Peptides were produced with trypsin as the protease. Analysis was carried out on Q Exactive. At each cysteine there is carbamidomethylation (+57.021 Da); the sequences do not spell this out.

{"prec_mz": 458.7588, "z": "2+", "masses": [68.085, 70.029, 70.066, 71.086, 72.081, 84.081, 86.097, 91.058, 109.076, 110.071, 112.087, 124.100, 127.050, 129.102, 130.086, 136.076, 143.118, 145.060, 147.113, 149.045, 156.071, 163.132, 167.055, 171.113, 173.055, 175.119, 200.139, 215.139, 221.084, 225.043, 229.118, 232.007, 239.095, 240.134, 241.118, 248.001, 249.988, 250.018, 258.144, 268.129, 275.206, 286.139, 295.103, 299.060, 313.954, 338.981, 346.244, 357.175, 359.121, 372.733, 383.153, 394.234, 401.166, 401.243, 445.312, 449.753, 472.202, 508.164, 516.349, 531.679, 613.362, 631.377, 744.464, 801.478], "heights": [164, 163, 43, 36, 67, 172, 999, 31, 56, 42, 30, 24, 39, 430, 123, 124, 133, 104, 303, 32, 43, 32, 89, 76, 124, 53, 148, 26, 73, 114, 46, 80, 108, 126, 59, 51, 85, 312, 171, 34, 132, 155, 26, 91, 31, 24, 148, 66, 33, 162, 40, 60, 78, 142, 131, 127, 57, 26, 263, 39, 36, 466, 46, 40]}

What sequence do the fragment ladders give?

The precursor at m/z 458.7588 with charge 2+ has a neutral mass of 915.503 Da.

y ladder from the C-terminus, baseline water + proton = 19.018:
y1 147.113: +128.095 = K
y2 275.206: +128.093 = K
y3 346.244: +71.038 = A
y4 445.312: +99.068 = V
y5 516.349: +71.037 = A
y6 631.377: +115.028 = D
y7 744.464: +113.087 = L/I
y8 801.478: +57.014 = G
Gap between the last y ion and the whole peptide (MH+): 115.03 = a mass that would fit D

Starting from a proton (1.007), the b series reads from the N-terminus:
b2 173.055: +172.048 = a gap (could be D + G, in either order)
b3 286.139: +113.084 = L/I
b4 401.166: +115.027 = D
b5 472.202: +71.036 = A

Combined: [115.03 Da]GLDAVAKK. These steps give only the mass of each gap. L stands for leucine or isoleucine, which have the same mass.

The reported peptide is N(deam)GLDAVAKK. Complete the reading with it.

N(deam) accounts for the 115.03 gap (calc. 115.027).
The peptide's calculated mass is 915.503 Da.

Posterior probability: 99%
What each peak is: 86.097: imm. L/I; 631.377: y6; 129.102: y1-H2O; 147.113: y1; 516.349: y5; 84.081: imm. K-NH3; 258.144: a3; 372.733: y7(2+); 286.139: b3; 200.139: int(AK); 346.244: y3; 401.243: y8(2+); 143.118: int(GL-CO); 275.206: y2; 445.312: y4; 449.753: precursor-H2O(2+); 173.055: b2; 130.086: y1-NH3; 145.060: a2; 401.166: b4; 171.113: int(GL); 72.081: imm. V; 357.175: int(GLDA); 472.202: b5; 229.118: int(LD); 744.464: y7; 801.478: y8; 383.153: b4-H2O; 613.362: y6-H2O; 268.129: b3-H2O